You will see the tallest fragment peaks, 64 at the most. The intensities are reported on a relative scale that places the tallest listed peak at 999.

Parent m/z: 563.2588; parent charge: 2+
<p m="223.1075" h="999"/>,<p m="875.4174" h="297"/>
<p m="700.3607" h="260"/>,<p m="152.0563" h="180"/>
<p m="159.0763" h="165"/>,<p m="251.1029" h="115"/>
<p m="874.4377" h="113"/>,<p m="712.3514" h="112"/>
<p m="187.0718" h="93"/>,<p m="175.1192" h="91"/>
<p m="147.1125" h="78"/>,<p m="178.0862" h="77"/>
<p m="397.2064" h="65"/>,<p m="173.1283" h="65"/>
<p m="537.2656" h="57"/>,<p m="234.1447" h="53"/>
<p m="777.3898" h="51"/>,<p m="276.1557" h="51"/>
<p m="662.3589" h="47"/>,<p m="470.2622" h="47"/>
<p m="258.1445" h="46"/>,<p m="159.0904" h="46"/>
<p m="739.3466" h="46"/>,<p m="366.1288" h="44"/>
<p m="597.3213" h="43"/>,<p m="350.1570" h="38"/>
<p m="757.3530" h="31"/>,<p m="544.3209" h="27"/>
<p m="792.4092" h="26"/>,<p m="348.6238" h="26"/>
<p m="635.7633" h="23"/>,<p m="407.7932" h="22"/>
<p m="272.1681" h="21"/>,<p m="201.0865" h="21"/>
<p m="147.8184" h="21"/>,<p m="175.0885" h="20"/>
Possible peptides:
1. SYYDSLYSK (99%)
Modifications: none | Formula: C52H72N10O18 | Share of listed intensity explained: 51% | Bond coverage: 6 of 8 | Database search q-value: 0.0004 | Taxon: Caenorhabditis elegans | Order not fixed by the main ion series: S1-Y2, S5-L6
Peaks accounted for: y1 at 147.1125 | a2 at 223.1075 | y2 at 234.1447 | b2 at 251.1029 | internal YDS at 366.1288 | y3 at 397.2064 | y5 at 597.3213 | y6 at 712.3514 | y7 at 875.4174

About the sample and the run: Species of origin: Caenorhabditis elegans. Conditions of this sample: material: whole worm lysate, RNA bait pulldown; time: gravid adult; medium: NGM plates with E. coli HB101. Protease: trypsin. Instrument used: Q Exactive. The peak lists were processed by MaxQuant, which moves fragments of known charge to their 1+ m/z.